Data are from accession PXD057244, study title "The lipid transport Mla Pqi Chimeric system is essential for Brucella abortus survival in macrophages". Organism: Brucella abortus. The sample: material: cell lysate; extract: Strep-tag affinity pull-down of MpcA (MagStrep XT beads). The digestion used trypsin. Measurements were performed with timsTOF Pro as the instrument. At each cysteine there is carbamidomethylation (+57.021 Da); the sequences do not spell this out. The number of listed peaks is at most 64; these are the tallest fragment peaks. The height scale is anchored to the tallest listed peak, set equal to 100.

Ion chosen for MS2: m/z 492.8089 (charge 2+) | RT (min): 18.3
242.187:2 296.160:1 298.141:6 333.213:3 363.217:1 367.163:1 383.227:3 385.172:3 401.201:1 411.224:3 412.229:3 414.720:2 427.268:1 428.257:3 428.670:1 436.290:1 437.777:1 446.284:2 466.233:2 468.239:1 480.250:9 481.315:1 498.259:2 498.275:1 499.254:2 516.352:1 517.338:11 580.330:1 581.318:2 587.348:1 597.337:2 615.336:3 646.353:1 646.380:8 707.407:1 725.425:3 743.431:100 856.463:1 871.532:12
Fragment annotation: {"y3 +SVK": 333.213, "y5 +AL": 517.338, "y6 +E": 646.380, "y7 +P": 743.431, "y8 +K": 871.532, "b2 +LK": 242.187, "y7-H2O": 725.425, "y7-H2O(2+)": 363.217, "y8-H2O(2+)": 427.268, "internal-PEA": 298.141, "internal-PEAL": 411.224, "internal-PEALS": 498.259}
Best match: LKPEALSVK - 0.85; LKPEELKK - 0.10
Another sequence also explains some of the peaks.
Mods: none
Intensity explained: 74%
Bonds covered: 5 of 8
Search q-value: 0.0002
From protein: UvrABC system protein A (uvrA, P0C0Z2)
Protein positions: 435-443
Organism: Brucella abortus
Order not fixed by the main ion series: A5-L6, S7-K9